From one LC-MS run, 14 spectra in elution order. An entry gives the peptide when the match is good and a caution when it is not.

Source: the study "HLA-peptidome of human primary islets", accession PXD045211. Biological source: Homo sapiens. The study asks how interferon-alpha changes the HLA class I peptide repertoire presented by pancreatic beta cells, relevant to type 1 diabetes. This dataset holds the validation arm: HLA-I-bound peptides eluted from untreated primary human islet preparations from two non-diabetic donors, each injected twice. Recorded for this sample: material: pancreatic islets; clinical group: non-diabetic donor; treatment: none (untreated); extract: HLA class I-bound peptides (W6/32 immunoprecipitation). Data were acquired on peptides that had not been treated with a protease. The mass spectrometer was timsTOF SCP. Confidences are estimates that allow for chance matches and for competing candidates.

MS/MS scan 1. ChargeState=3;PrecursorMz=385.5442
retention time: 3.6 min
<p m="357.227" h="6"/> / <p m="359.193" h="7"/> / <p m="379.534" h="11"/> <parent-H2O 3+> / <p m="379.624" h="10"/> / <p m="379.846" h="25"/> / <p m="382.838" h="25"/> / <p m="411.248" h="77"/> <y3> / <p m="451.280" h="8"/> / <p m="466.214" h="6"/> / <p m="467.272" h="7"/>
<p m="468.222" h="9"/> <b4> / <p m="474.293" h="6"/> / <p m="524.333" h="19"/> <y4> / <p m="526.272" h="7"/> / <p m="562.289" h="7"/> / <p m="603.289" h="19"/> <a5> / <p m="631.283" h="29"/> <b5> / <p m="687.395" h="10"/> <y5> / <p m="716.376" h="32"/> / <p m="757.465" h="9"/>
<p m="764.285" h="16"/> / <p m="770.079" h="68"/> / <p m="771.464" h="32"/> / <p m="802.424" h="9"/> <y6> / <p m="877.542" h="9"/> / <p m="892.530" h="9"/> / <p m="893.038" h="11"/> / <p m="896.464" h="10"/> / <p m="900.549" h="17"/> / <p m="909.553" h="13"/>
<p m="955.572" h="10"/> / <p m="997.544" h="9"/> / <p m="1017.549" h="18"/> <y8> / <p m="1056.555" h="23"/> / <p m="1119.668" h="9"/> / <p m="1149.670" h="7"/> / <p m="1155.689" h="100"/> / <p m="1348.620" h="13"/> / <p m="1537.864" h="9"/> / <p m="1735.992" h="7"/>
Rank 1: HSKDYIHRV (confidence 0.99)
Precursor error: +10.0 ppm | Share of listed intensity explained: 27%

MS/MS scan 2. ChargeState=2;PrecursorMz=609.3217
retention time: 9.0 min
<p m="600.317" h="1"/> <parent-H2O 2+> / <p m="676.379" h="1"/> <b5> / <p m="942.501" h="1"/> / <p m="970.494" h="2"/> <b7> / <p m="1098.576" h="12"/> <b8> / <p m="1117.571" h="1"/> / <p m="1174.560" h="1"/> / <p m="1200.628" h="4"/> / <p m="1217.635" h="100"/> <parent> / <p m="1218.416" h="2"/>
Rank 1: RVYKEMYKT (confidence 0.90)
Precursor error: +1.2 ppm | Share of listed intensity explained: 92%

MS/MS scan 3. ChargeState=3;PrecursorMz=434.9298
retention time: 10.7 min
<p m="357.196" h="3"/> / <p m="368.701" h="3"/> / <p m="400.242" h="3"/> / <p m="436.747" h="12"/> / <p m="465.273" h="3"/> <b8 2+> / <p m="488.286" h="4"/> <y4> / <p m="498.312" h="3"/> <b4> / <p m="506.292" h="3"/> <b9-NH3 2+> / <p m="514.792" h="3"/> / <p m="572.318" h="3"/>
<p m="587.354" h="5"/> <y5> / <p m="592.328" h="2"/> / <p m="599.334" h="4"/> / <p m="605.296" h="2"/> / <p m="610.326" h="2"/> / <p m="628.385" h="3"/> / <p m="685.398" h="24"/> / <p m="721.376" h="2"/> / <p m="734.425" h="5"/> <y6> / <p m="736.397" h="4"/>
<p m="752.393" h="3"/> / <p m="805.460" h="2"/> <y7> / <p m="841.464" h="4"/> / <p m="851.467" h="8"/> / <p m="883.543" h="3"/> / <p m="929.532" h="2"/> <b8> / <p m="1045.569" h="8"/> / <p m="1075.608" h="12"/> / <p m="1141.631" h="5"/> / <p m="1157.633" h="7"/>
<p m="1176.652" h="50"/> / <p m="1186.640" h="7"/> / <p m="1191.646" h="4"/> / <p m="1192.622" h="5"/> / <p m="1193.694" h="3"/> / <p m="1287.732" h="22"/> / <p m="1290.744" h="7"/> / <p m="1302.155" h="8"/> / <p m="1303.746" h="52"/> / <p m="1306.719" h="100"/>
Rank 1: RVNKAFVNVQK (confidence 0.90)
Precursor error: +8.3 ppm | Share of listed intensity explained: 7%

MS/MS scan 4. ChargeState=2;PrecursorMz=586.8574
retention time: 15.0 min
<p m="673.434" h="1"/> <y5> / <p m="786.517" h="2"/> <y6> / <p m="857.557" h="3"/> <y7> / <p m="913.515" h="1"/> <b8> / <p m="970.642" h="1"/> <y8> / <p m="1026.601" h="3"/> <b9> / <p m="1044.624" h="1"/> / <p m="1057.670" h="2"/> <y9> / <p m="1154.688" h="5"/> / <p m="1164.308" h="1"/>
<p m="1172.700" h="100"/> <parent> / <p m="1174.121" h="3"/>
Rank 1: DSLAIERKIK (confidence 0.90)
Precursor error: +6.6 ppm | Share of listed intensity explained: 92%

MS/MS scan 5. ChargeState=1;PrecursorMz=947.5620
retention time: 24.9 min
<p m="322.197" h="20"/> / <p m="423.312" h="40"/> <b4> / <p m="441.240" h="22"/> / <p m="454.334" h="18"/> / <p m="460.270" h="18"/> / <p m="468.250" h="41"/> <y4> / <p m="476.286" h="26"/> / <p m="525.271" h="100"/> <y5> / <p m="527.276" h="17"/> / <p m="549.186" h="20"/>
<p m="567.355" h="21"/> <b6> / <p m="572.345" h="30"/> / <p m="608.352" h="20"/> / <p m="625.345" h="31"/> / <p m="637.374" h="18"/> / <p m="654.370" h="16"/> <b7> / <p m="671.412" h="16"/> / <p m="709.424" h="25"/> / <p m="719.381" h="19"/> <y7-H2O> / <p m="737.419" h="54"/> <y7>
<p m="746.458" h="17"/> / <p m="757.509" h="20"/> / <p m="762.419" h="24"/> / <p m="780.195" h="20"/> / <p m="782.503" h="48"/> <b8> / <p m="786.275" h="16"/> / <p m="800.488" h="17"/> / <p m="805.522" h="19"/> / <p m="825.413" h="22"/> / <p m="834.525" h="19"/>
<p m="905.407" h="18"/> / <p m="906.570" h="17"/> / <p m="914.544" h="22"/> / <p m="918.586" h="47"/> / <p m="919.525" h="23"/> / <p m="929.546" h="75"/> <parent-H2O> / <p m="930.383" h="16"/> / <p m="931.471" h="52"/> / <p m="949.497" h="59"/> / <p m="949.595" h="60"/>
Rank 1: PIIVGSSKF (confidence 0.99)
Precursor error: +6.3 ppm | Share of listed intensity explained: 35%

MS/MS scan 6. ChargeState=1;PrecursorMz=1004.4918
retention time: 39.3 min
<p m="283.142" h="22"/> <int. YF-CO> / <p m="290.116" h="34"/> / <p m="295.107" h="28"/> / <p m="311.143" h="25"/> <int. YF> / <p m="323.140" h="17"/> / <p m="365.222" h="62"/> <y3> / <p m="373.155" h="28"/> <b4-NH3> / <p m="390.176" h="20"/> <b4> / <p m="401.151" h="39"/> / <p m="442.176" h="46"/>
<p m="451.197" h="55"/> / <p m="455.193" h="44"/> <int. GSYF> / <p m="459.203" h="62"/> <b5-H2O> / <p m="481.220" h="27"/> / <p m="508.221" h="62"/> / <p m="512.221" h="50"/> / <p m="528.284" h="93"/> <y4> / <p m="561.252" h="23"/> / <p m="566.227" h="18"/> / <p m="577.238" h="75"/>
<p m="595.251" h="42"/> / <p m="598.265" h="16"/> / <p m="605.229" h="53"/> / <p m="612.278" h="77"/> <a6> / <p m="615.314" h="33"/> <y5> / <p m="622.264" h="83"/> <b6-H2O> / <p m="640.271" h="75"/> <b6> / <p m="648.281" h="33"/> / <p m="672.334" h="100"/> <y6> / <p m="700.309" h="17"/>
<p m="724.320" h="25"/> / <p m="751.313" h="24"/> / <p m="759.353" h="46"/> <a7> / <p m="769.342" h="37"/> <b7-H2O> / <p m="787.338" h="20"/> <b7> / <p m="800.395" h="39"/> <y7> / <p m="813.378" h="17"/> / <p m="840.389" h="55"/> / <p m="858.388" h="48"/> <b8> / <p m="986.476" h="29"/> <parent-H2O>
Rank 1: FGQGSYFAK (confidence 0.99)
Precursor error: +8.2 ppm | Share of listed intensity explained: 56%

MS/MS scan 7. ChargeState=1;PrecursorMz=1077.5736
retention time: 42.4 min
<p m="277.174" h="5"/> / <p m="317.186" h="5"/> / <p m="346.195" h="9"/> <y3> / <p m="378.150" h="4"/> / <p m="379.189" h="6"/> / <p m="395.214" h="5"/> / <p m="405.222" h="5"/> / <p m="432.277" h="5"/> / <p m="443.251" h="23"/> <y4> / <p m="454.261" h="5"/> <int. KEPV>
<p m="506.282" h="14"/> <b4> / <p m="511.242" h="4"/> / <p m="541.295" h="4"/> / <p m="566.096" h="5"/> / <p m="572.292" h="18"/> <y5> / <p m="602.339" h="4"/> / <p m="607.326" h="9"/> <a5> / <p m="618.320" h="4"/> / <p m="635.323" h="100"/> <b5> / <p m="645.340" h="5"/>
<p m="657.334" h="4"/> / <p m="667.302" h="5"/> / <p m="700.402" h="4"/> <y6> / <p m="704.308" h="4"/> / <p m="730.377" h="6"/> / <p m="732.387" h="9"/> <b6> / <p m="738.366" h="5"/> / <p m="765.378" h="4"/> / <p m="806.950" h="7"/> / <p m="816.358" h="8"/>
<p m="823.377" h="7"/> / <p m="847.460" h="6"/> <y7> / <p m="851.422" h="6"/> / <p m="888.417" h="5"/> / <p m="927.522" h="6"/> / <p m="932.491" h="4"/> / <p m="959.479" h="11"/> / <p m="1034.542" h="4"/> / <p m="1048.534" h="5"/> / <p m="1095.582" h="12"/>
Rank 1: VMFKEPVEV (confidence 0.99)
Precursor error: +8.1 ppm | Share of listed intensity explained: 55%

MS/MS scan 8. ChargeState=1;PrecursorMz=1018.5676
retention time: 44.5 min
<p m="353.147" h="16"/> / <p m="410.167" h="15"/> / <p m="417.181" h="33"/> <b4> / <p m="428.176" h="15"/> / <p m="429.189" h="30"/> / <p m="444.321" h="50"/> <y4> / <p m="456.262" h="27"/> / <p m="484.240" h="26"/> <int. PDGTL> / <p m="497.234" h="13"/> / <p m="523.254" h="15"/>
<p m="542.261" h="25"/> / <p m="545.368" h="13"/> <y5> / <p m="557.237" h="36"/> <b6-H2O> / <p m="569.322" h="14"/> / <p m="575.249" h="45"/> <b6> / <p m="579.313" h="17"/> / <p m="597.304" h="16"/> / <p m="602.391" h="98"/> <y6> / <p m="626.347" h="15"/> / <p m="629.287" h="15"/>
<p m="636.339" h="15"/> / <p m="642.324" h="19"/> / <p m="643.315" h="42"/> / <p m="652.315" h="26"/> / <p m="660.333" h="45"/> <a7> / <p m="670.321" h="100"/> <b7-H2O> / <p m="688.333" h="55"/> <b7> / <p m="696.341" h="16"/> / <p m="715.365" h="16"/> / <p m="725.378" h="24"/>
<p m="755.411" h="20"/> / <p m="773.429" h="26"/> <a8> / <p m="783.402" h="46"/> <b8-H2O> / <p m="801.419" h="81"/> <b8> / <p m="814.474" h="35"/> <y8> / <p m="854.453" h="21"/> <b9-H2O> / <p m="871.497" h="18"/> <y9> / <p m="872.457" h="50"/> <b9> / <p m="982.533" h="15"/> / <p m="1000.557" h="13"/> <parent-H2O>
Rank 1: FGPDGTLLAK (confidence 0.99)
Precursor error: +10.6 ppm | Share of listed intensity explained: 65%

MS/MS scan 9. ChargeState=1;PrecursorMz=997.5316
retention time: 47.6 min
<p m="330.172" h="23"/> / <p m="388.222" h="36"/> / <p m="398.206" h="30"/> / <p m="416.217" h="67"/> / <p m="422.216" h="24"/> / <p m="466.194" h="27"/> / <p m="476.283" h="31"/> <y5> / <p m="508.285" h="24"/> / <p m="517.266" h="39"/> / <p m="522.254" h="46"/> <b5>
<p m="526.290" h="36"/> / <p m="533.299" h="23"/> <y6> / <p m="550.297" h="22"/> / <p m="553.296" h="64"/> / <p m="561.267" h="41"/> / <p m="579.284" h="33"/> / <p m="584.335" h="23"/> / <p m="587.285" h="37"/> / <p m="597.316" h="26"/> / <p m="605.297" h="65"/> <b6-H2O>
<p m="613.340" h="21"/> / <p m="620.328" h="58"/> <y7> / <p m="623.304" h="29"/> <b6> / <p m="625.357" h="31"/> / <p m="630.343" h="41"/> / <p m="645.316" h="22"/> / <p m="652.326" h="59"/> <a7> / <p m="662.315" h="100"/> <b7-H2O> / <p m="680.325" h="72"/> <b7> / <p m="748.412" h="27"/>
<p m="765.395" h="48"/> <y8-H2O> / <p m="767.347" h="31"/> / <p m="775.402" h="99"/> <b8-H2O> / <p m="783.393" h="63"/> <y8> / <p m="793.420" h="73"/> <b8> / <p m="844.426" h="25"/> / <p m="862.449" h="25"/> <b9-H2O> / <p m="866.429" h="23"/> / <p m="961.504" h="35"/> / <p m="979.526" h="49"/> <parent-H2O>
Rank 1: TLYSGTGLSV (confidence 0.99)
Precursor error: +11.6 ppm | Share of listed intensity explained: 51%

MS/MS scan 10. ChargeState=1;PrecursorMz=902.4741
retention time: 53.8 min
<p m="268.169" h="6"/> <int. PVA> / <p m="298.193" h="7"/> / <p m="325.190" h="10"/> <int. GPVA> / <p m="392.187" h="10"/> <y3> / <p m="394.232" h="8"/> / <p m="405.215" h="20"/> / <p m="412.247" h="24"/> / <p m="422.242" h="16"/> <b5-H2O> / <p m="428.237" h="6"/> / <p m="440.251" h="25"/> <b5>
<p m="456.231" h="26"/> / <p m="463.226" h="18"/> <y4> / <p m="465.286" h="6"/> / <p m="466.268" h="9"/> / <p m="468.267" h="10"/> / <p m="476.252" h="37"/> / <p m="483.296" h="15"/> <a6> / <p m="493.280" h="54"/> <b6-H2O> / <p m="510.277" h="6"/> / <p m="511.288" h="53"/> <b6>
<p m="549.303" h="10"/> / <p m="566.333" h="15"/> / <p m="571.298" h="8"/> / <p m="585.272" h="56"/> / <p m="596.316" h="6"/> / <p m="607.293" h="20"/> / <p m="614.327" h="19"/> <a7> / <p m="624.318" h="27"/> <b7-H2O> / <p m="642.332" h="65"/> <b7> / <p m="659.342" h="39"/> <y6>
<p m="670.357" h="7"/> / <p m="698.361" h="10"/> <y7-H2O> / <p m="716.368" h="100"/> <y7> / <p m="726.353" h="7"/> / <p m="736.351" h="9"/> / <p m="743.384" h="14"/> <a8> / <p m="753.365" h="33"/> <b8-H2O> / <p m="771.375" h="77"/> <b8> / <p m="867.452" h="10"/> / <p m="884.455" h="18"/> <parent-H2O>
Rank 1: SVGPVAMEL (confidence 0.98)
Precursor error: +9.9 ppm | Share of listed intensity explained: 67%

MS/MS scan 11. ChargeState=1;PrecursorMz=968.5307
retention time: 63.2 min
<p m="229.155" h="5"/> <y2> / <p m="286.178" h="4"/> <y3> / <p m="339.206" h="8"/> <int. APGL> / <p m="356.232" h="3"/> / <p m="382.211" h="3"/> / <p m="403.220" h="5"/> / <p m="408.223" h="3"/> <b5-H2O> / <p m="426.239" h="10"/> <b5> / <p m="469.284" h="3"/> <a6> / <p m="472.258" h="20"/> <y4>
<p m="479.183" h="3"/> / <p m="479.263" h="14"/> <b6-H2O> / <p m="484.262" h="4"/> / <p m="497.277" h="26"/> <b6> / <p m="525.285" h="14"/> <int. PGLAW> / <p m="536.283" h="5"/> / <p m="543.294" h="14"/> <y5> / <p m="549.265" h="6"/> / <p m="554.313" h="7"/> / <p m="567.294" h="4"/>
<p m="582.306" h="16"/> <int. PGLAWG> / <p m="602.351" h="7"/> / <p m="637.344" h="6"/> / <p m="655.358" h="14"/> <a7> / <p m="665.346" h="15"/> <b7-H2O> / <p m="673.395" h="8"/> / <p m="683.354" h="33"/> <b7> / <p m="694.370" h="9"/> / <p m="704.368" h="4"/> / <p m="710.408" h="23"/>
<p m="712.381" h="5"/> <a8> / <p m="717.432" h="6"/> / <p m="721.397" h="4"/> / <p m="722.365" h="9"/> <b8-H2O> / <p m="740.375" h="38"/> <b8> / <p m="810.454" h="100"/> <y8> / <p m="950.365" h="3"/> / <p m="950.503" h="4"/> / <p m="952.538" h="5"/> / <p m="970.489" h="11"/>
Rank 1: SAPGLAWGPL (confidence 0.99)
Precursor error: +11.1 ppm | Share of listed intensity explained: 73%

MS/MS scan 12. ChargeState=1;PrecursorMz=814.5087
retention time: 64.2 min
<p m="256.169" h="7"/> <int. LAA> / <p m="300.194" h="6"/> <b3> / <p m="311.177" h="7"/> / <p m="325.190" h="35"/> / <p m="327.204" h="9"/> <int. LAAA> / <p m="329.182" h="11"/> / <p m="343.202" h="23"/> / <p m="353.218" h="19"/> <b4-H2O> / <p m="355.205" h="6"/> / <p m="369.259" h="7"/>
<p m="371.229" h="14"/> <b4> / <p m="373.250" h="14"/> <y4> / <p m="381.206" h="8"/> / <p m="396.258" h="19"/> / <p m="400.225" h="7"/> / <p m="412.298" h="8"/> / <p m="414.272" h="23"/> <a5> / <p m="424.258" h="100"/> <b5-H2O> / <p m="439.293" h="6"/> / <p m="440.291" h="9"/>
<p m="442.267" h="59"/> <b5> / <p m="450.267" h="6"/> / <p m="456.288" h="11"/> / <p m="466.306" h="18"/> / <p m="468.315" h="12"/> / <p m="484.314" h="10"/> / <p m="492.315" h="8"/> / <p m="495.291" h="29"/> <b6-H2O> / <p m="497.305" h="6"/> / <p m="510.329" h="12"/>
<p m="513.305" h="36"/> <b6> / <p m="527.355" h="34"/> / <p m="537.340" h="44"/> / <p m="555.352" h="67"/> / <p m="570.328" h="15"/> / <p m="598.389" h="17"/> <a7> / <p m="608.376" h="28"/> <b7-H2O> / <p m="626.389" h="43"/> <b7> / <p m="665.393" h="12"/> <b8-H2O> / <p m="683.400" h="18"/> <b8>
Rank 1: SVLAAALGL (confidence 0.60); or LAASVALAV (confidence 0.15); or ALASVLAGL (confidence 0.15)

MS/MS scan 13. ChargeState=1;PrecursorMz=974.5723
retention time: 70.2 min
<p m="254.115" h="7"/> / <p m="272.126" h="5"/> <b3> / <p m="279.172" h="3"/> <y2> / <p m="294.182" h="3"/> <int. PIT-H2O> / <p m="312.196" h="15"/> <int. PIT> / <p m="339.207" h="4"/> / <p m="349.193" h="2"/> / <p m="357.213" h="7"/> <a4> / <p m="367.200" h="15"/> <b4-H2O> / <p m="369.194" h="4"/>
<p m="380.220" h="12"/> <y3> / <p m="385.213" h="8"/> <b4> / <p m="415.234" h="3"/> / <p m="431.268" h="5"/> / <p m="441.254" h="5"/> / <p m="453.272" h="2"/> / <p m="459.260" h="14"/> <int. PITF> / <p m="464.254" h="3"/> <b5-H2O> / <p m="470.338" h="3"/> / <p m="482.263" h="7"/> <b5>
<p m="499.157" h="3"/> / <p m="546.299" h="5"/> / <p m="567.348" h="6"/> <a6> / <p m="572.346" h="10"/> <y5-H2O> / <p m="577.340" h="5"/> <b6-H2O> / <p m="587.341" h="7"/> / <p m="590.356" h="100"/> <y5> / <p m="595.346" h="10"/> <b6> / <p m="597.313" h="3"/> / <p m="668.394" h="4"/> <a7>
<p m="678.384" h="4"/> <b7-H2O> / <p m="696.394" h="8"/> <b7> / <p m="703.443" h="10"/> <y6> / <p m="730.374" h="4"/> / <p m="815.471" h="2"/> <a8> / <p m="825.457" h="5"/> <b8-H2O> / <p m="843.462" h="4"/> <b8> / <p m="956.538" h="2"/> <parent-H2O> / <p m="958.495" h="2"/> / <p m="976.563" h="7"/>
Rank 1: SPSIPITFL (confidence 0.99)
Precursor error: +17.0 ppm | Share of listed intensity explained: 80%

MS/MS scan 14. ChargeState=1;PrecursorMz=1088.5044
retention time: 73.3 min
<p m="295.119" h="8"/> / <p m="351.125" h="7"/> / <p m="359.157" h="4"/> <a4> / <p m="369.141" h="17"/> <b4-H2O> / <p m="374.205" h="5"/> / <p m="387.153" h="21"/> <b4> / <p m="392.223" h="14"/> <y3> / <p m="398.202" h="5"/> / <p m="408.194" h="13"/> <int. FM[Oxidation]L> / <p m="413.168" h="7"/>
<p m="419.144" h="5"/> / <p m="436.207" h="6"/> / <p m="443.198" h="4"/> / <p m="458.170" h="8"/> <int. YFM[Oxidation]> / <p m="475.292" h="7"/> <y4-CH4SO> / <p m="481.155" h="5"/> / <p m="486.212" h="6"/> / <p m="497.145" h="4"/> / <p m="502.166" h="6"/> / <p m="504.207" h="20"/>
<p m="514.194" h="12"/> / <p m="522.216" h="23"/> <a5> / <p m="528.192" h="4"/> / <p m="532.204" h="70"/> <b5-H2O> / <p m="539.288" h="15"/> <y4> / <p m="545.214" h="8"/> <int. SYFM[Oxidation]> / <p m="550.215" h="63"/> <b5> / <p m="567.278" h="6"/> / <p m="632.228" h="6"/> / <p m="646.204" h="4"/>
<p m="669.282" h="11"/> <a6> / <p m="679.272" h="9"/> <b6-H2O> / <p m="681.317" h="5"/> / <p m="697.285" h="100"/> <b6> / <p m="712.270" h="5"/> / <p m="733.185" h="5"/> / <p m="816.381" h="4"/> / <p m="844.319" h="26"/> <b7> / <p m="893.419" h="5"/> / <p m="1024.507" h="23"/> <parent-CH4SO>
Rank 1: [Gln->pyro-Glu]-QTSSYFM[Oxidation]LI (confidence 0.99)
Precursor error: +6.9 ppm | Share of listed intensity explained: 75%